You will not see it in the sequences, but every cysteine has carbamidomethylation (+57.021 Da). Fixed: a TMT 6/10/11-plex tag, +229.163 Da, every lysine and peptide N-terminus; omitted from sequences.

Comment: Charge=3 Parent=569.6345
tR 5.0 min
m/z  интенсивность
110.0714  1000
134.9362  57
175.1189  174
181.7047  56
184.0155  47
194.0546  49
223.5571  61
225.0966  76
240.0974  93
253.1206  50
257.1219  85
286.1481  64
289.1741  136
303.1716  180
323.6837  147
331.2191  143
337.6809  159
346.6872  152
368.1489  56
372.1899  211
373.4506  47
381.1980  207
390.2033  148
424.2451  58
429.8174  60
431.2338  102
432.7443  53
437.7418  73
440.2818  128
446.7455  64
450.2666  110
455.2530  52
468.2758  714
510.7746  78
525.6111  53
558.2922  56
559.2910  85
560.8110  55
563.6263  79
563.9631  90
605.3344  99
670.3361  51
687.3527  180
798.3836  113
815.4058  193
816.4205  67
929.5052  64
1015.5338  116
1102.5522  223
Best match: THHSSLQQQQQR
Assignment confidence: 0.99
Molecular formula: C67[13C]4H116N25[15N]O23
Calculated mass: 1705.8811 Da
Error: +0.3 ppm
Bonds covered: 10 of 11
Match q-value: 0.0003
Measured neutral mass: 1705.882 Da
Order not fixed by the main ion series: none
Marked peaks: {"110.0714": "H immonium", "175.1189": "y1", "225.0966": "int(HS)", "257.1219": "int(QQ)", "286.1481": "y2-NH3", "331.2191": "b1", "337.6809": "b4-H2O²⁺", "346.6872": "b4²⁺", "381.1980": "b5-H2O²⁺", "390.2033": "b5²⁺", "431.2338": "y3", "437.7418": "b6-H2O²⁺", "440.2818": "a2", "446.7455": "b6²⁺", "450.2666": "b2-H2O", "468.2758": "b2", "510.7746": "b7²⁺", "559.2910": "y4", "563.6263": "p-H2O³⁺", "563.9631": "p-NH3³⁺", "605.3344": "b3", "687.3527": "y5", "798.3836": "y6-NH3", "815.4058": "y6", "1015.5338": "y8", "1102.5522": "y9"}

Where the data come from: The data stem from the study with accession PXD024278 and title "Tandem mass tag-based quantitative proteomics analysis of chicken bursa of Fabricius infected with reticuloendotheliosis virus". Organism(s): Gallus gallus. Cleavage enzyme: trypsin. Instrument used: Q Exactive Plus. Fragmentation used: HCD.